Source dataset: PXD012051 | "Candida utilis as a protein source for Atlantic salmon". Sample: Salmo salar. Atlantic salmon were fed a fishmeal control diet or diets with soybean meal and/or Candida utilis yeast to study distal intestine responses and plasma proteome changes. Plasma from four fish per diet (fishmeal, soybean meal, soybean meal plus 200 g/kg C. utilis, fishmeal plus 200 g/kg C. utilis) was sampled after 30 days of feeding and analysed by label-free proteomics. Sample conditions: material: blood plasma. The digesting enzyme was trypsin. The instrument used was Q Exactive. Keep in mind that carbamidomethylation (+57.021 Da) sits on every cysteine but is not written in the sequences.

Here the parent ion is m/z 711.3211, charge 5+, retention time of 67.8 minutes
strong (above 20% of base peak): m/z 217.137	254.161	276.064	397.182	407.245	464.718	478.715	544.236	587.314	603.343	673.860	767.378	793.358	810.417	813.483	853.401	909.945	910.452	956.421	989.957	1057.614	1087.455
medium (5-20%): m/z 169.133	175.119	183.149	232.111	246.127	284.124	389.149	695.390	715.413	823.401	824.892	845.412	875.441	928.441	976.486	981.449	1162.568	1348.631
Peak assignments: 175.119 y(1) | 254.161 b(2) | 276.064 int(DC) | 389.149 int(LDC) | 397.182 b(7)++ | 478.715 b(8)++ | 544.236 b(9)++ | 587.314 y(5) | 715.413 y(6) | 767.378 y(13)++ | 793.358 b(7) | 824.892 y(14)++ | 853.401 y(15)++ | 875.441 y(7) | 909.945 y(16)++ | 910.452 y(16)++ iso1 | 956.421 b(8) | 976.486 y(8) | 981.449 y(17)-NH3++ | 989.957 y(17)++ | 1087.455 b(9) | 1162.568 y(9) | 1348.631 y(11)
Best candidate: RPHETGDYMLDCVCLGN(+0.98)GKGEWTCKPVSER [98%]
Modified residues: deamidation on N17; Molecular formula: C148H230N44O50S4; Precursor mass error: +0.0 ppm; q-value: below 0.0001; Neutral mass: 3551.569 Da; Order not shown by the fragments: R1-P2, H3-D7, L10-V13, G18-K19, G20-E21, P26-E29